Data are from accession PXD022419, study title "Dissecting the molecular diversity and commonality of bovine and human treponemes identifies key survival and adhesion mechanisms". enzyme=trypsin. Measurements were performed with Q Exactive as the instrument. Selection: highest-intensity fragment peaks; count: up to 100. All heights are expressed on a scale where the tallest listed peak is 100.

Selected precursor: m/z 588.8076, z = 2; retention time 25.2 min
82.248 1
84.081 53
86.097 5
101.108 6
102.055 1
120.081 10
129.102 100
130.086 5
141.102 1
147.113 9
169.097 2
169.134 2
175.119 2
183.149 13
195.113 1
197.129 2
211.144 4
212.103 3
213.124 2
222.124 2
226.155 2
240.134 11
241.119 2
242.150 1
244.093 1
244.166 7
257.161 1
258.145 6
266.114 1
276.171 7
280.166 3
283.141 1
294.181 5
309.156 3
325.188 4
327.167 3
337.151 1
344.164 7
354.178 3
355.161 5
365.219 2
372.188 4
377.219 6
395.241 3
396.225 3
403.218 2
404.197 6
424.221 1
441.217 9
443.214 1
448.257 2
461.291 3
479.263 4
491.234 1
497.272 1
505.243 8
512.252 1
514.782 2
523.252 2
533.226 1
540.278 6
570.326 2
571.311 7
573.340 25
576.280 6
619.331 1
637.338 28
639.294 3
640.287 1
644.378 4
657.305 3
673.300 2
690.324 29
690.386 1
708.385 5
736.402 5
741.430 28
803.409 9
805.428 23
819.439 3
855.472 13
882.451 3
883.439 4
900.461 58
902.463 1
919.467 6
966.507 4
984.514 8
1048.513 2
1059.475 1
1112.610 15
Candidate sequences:
1. KENPAPVM[Oxidation]FK | secure, 99%
Modifications: oxidation on M8; Calculated monoisotopic mass: 1175.6009 Da; Error: -0.2 ppm; Matched intensity: 58%; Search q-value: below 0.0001; Protein: Dipeptidase (TPHV1_60002, A0A0B7GWI7); Precursor neutral mass: 1175.601 Da
Annotated peaks:
147.113,y1 +K
294.181,y2 +F
441.217,y3 +M[Oxidation]
805.428,y7
403.218,y7²⁺
919.467,y8 +N
1048.513,y9 +E
258.145,b2 +KE
372.188,b3 +N
540.278,b5 +PA
736.402,b7 +PV
883.439,b8 +M[Oxidation]
129.102,y1-H2O
130.086,y1-NH3
276.171,y2-H2O
377.219,y3-CH4SO
573.340,y5-CH4SO
644.378,y6-CH4SO
741.430,y7-CH4SO
855.472,y8-CH4SO
984.514,y9-CH4SO
240.134,b2-H2O
241.119,b2-NH3
354.178,b3-H2O
355.161,b3-NH3
523.252,b5-NH3
819.439,b8-CH4SO
966.507,b9-CH4SO
101.108,a1
283.141,int. NPA
344.164,int. PVM[Oxidation]
365.219,int. PAPV
491.234,int. PVM[Oxidation]F
512.252,int. PAPVM[Oxidation]
84.081,Imm-K-NH3
102.055,Imm-E
120.081,Imm-F